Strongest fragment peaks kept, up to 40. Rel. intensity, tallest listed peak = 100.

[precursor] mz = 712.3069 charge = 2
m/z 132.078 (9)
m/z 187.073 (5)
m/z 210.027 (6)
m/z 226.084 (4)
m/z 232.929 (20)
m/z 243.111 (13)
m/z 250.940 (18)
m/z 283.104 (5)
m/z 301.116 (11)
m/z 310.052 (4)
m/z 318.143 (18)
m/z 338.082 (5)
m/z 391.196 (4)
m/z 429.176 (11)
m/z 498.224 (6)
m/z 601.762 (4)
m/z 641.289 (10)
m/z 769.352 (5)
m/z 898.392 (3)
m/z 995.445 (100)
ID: ADNQPEQSYSER (0.99)
Modifications: none | Molecular formula: C57H86N18O25 | Monoisotopic mass: 1422.6012 Da | Precursor mass error: -1.3 ppm | Bonds covered: 7 of 11 | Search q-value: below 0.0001 | Measured neutral mass: 1422.599 Da | Stretches of unproven order: A1-D2, S8-Y9, S10-R12
Assigned peaks:
995.445: y8
243.111: NQ internal
301.116: b3
429.176: b4
641.289: y5
498.224: y8(2+)
769.352: y6
283.104: b3-18
187.073: b2
391.196: y3
898.392: y7

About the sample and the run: Digestion of the proteins employed trypsin. Data were collected on Q Exactive.